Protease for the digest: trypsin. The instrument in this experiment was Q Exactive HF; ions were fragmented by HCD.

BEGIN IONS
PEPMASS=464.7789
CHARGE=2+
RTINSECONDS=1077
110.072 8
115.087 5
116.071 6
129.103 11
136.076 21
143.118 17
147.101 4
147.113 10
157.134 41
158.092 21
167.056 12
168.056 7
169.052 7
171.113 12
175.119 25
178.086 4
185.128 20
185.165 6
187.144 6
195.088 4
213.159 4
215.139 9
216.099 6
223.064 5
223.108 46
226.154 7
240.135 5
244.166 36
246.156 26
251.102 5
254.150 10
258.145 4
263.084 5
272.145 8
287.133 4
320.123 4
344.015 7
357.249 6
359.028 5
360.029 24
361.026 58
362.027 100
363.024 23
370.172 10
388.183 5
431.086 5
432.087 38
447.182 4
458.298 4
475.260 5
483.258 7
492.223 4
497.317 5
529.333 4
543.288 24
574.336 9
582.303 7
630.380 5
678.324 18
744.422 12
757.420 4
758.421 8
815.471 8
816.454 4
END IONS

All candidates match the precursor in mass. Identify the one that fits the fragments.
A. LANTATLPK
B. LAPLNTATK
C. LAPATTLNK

A, namely LANTATLPK. Matches (b and y ions) = 9 for A, 4 for B and 4 for C.

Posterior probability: 0.99
Fragment ions: 129.103 y1-H2O; 147.113 y1; 157.134 a2; 185.128 b2; 226.154 y2-H2O; 244.166 y2; 357.249 y3; 458.298 y4; 529.333 y5; 630.380 y6; 744.422 y7; 815.471 y8